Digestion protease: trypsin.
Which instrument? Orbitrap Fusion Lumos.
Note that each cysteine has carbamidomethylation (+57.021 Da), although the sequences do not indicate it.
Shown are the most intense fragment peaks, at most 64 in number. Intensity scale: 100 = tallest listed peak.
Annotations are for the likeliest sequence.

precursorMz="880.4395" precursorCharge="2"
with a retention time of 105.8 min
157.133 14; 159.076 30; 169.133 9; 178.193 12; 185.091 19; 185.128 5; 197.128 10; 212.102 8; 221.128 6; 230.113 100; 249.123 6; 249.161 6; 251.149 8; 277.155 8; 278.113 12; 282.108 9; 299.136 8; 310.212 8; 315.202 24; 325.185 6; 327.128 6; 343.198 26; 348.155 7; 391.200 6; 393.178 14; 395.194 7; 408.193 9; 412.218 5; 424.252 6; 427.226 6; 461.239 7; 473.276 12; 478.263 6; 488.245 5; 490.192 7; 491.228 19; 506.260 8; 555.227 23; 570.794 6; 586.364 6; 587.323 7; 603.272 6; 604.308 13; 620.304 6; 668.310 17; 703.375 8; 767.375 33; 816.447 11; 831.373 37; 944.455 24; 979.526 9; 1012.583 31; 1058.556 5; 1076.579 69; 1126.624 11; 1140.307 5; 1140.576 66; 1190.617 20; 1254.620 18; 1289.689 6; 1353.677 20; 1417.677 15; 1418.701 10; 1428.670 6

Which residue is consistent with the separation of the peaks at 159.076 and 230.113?
The gap is 71.037, which matches alanine (A), residue mass 71.037.

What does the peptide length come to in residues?
The peptide is 15 residues long.

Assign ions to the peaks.
y3 +M(ox)NK 408.193
y4 +M(ox) 555.227
y5 +I 668.310
y6 +Y 831.373
y7 +I 944.455
y9 +PV 1140.576
y9 2+ 570.794
y10 +N 1254.620
y11 +Y 1417.677
b2 +SA 159.076
b3 +A 230.113
b4 +I 343.198
b5 +Y 506.260
b6 +N 620.304
y4-CH4SO 491.228
y5-CH4SO 604.308
y6-CH4SO 767.375
y8-CH4SO 979.526
y9-CH4SO 1076.579
y10-CH4SO 1190.617
y11-CH4SO 1353.677
b3-H2O 212.102
b4-H2O 325.185
b5-H2O 488.245
b6-NH3 603.272
a4 315.202
a5 478.263
internal AI-CO 157.133
internal PV-CO 169.133
internal AI 185.128
internal PV 197.128
internal IY-CO 249.161
internal IY 277.155
internal YN 278.113
internal PVI 310.212
internal IYN 391.200
internal NPVI 424.252
internal PVIY 473.276

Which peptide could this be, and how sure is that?
SAAIYNPVIYIM(ox)M(ox)NK
Confidence in the match: 99%
Alternatives: none in contention

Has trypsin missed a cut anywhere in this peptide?
Missed cleavages: none.

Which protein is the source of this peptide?
Rhodopsin (RHO, P08100), residues 297 to 311.

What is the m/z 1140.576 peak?
At m/z 1140.576 the ion is y9, which denotes the last 9 residues (PVIYIMMNK), charge 1+.